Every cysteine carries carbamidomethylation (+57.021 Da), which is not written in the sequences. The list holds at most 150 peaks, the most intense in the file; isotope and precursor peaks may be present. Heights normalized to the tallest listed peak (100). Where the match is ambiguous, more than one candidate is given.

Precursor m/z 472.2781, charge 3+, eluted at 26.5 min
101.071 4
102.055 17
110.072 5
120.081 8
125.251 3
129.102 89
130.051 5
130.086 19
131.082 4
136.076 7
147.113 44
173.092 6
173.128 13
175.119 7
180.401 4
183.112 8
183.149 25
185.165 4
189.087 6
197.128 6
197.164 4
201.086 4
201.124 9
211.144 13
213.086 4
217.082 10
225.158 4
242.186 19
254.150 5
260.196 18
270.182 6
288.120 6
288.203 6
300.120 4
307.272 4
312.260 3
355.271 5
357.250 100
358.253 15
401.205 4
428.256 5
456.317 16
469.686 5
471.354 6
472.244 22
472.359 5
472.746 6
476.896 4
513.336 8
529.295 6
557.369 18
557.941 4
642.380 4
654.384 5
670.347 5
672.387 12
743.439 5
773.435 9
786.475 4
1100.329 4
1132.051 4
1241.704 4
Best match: LKISAETDTVPLK
Chance of being right: 0.99
Modified residues: none
Formula: C63H111N15O21
Intensity explained: 76%
Bonds covered: 10 of 12
Residues whose order the peaks leave open: L1-K2, S4-A5
What each peak is: 147.113 y1 +K, 260.196 y2 +L, 357.250 y3 +P, 456.317 y4 +V, 557.369 y5 +T, 672.387 y6 +D, 773.435 y7 +T, 242.186 b2 +LK, 355.271 b3 +I, 513.336 b5 +SA, 642.380 b6 +E, 743.439 b7 +T, 129.102 y1-H2O, 130.086 y1-NH3, 270.182 y5-H2O^2+, 654.384 y6-H2O, 225.158 b2-NH3, 173.092 AE-CO internal, 173.128 IS-CO internal, 183.112 IS-H2O internal, 183.149 PL-CO internal, 189.087 TD-CO internal, 197.128 VP internal, 201.086 AE internal, 201.124 IS internal, 211.144 PL internal, 217.082 TD internal, 288.120 SAE internal, 401.205 ISAE internal, 102.055 imm E, 358.253 y3 13C

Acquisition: This sample is of Salmo salar origin. The sample: material: blood serum. Enzyme: trypsin. Spectra were recorded on Q Exactive using HCD fragmentation.